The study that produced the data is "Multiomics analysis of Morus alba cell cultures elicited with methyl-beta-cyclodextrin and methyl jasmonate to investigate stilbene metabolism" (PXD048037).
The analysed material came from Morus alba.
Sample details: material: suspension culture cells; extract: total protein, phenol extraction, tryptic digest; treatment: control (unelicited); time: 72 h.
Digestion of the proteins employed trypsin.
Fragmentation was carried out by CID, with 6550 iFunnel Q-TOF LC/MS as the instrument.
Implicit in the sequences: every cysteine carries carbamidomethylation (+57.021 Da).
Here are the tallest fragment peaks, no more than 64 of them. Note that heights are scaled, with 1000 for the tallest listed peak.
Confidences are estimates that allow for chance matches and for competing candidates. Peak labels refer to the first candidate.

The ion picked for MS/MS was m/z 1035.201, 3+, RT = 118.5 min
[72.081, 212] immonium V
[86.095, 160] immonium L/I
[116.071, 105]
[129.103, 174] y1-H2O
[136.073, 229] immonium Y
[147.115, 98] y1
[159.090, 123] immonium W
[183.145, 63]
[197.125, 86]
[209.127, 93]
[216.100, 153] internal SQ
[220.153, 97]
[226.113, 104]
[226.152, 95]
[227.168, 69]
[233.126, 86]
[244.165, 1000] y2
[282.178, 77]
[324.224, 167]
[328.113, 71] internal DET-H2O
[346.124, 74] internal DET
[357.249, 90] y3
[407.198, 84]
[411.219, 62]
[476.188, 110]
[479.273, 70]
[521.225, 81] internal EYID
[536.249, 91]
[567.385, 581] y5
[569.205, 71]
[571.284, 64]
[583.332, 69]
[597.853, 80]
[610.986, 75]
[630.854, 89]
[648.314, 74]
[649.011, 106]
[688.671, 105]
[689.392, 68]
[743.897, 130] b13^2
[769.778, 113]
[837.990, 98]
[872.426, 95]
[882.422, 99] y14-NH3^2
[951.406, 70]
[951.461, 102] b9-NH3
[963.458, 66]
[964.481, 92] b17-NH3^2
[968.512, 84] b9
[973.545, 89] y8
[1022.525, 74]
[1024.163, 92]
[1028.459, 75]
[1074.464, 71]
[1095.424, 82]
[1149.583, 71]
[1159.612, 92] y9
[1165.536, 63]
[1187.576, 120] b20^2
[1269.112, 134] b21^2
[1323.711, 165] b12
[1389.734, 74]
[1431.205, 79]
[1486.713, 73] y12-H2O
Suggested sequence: DKPLAESQVILEYIDETWENYPILPK, probability 0.90
PTMs: none; Formula: C144H219N31O45; Precursor neutral mass: 3102.581 Da; Residues whose order the peaks leave open: D1-V9, I10-E12, I14-T17, E19-N20, P22-I23